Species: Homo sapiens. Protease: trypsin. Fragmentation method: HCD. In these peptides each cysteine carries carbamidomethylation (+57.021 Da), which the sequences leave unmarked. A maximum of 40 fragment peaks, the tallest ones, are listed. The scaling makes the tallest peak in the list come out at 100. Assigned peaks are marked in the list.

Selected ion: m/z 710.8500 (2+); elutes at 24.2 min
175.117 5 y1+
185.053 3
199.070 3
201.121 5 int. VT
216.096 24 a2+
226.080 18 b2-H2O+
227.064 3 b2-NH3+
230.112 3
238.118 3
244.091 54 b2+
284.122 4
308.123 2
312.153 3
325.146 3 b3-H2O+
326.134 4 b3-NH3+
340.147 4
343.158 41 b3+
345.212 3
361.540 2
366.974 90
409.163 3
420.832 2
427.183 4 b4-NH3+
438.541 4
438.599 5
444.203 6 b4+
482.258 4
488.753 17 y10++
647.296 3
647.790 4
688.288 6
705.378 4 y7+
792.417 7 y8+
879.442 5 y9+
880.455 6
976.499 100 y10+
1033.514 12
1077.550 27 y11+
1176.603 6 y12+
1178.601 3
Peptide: NEVTPSSTTASVAR at M+1 (confidence 0.90)
PTMs: none | Chemical formula: C57H98N18O24 | Theoretical neutral mass: 1418.7001 Da | Cleavages seen: 7 of 13